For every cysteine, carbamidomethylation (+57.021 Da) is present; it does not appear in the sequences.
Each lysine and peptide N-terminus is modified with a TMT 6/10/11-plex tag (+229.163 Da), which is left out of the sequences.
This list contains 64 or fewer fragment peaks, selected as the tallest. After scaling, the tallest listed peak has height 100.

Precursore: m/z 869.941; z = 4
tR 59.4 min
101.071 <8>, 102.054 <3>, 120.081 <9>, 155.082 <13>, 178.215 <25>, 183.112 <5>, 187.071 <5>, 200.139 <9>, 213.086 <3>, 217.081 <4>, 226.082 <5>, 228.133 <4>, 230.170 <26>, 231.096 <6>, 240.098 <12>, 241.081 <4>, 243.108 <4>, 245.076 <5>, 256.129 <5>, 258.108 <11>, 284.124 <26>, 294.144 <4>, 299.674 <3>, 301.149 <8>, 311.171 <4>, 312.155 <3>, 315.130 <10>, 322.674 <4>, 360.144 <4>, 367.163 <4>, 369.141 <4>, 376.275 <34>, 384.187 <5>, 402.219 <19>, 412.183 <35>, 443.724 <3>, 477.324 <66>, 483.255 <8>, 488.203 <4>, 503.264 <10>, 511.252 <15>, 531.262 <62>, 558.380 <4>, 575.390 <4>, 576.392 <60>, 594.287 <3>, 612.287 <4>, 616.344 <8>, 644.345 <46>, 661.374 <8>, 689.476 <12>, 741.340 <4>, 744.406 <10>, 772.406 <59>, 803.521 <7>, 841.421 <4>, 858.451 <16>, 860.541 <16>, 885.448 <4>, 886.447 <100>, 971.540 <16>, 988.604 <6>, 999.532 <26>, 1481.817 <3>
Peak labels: y1 +K = 376.275 | y2 +T = 477.324 | y3 +V = 576.392 | y4 +I = 689.476 | y5 +N = 803.521 | y6 +G = 860.541 | y7 +Q = 988.604 | b2 +GD = 402.219 | b3 +E = 531.262 | b4 +L = 644.345 | b5 +Q = 772.406 | b6 +N = 886.447 | b7 +I = 999.532 | y3-18 = 558.380 | a3 = 503.264 | a5 = 744.406 | a6 = 858.451 | a7 = 971.540 | PG internal = 155.082 | GE internal = 187.071 | NI-28 internal = 200.139 | TE-18 internal = 213.086 | TD internal = 217.081 | NI internal = 228.133 | TE internal = 231.096 | EQ-18 internal = 240.098 | QN internal = 243.108 | DE internal = 245.076 | EQ internal = 258.108 | PGE internal = 284.124 | GEQ internal = 315.130 | PGEQ internal = 412.183 | PGEQV internal = 511.252 | Imm-Q = 101.071 | Imm-E = 102.054 | Imm-F = 120.081 | tag ion = 230.170
Candidates, best first:
1. GDELQNIPGEQVTEEQFTDEQGNIVTK | 99%
Mods: only the fixed ones; Intensity explained: 84%; Bonds covered: 13 of 26; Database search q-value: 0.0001; Source protein: Ankyrin-1 (Ank1, Q02357); Location: 1781-1807; Precursor neutral mass: 3475.735 Da; Residues the ladder does not order: G1-D2, P8-E20

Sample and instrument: Organism(s): Mus musculus. Conditions of this sample: run type: fraction series; material: tibialis anterior muscle. Proteolysis: trypsin. The mass spectrometer used was LTQ Orbitrap Elite, with HCD as the fragmentation method.